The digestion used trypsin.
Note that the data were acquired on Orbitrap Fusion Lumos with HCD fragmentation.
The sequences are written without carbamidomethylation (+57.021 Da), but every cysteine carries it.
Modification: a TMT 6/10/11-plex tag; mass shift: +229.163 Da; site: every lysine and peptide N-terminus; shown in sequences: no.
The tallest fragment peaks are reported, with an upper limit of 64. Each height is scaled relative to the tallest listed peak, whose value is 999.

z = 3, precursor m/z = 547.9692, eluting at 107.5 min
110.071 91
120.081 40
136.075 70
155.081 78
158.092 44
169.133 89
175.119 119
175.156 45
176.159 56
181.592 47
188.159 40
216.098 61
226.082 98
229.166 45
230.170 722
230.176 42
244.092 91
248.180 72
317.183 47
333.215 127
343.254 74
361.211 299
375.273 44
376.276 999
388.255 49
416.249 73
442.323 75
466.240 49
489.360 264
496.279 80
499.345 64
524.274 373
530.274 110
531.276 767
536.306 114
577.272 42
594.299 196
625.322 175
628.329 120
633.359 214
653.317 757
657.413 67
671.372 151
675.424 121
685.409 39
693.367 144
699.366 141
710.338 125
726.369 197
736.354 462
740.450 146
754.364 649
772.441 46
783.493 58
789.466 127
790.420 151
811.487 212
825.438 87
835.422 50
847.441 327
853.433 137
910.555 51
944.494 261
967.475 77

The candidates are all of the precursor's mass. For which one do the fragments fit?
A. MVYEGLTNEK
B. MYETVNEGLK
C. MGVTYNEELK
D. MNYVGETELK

Best fit: B
Matched b and y fragment ions: 2 for A, 10 for B, 3 for C and 3 for D.

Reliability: near certain
Peak assignments: 136.075 [immonium Y], 216.098 [internal-NE-28], 226.082 [internal-NE-18], 230.170 [cleaved tag], 244.092 [internal-NE], 333.215 [a1], 361.211 [b1], 376.276 [y1], 489.360 [y2], 496.279 [a2], 524.274 [b2], 625.322 [a3], 653.317 [b3], 657.413 [y4-18], 675.424 [y4], 726.369 [a4], 736.354 [b4-18], 754.364 [b4], 772.441 [y5-17], 789.466 [y5], 825.438 [a5], 835.422 [b5-18], 853.433 [b5], 967.475 [b6]
Further peaks fit a co-eluting peptide: WDPAPGPVQQYR, 3+, precursor 548.29. Ions: 175.119 [y1], 466.240 [y3], 531.276 [b2], 594.299 [y4], 628.329 [b3], 693.367 [y5], 699.366 [b4], 790.420 [y6], 847.441 [y7], 944.494 [y8]